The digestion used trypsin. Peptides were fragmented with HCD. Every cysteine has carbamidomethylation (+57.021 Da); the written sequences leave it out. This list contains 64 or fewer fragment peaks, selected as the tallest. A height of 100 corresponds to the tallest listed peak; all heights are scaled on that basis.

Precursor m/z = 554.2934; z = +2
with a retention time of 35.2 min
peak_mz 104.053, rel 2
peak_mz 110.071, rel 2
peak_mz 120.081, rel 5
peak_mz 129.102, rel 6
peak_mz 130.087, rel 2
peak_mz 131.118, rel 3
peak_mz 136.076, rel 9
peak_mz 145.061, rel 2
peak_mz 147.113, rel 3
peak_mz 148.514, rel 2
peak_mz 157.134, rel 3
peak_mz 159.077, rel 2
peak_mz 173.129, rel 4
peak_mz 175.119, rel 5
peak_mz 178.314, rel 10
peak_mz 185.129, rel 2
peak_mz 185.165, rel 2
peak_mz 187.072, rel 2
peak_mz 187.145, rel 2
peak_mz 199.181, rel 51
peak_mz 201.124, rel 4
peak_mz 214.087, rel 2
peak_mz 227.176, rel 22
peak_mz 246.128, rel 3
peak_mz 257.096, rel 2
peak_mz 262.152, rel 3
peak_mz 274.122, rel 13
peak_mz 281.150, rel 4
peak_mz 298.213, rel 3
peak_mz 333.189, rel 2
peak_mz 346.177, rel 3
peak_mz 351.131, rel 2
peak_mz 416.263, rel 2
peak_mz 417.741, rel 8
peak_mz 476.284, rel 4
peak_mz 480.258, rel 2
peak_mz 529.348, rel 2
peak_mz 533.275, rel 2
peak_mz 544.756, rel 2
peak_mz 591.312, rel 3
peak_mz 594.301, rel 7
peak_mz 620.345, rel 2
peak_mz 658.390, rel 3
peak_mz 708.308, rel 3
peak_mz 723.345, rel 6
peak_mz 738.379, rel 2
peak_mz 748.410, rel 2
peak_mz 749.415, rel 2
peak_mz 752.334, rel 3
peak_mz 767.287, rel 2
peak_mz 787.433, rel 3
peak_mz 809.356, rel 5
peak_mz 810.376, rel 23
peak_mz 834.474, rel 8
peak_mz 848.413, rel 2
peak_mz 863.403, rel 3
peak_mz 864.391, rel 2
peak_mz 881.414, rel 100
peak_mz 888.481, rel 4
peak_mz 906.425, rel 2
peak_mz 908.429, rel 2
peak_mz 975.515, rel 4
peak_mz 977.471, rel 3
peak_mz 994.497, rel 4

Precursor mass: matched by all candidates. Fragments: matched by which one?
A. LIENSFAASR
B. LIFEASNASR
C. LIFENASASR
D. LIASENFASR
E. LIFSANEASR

D (LIASENFASR).

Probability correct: 99%
Ion assignments:
y1	175.119
y2	262.152
y3	333.189
y4	480.258
y5	594.301
y6	723.345
y7	810.376
y8	881.414
y9	994.497
b2	227.176
b3	298.213
y8-H2O	863.403
y8-NH3	864.391
y9-NH3	977.471
a2	199.181
IA-CO internal	157.134
AS internal	159.077
IA internal	185.129
F immonium	120.081